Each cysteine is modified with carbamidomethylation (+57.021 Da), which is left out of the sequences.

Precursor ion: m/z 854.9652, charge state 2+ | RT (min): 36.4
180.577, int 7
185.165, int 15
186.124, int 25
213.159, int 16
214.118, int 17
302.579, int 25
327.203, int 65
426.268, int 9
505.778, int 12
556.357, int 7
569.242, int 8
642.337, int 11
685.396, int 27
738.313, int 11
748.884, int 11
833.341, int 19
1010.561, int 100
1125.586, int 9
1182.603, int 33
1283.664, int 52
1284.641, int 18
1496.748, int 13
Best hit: IVNVTGDPIDERGPVK, probability 99%
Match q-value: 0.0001
From protein: ATP synthase subunit beta (ASPBRDRAFT_228390, A0A1L9UZR1)
Protein positions: 132-147
Organism: Aspergillus brasiliensis
Fragment annotation:
180.577, int 7 [?]
185.165, int 15 [a2]
186.124, int 25 [int(VN-CO)]
213.159, int 16 [b2]
214.118, int 17 [int(VN)]
302.579, int 25 [?]
327.203, int 65 [b3]
426.268, int 9 [b4]
505.778, int 12 [y9^2+]
556.357, int 7 [y5]
569.242, int 8 [?]
642.337, int 11 [y12^2+]
685.396, int 27 [y6]
738.313, int 11 [?]
748.884, int 11 [y14^2+]
833.341, int 19 [?]
1010.561, int 100 [y9]
1125.586, int 9 [y10]
1182.603, int 33 [y11]
1283.664, int 52 [y12]
1284.641, int 18 [?]
1496.748, int 13 [y14]

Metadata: The sample derives from Aspergillus brasiliensis CBS 101740. Experimental condition: strain: CBS 101740; material: conidia; treatment: untreated control; dose: 0 J/cm2. Protein digestion was performed with trypsin. Which instrument? Q Exactive HF.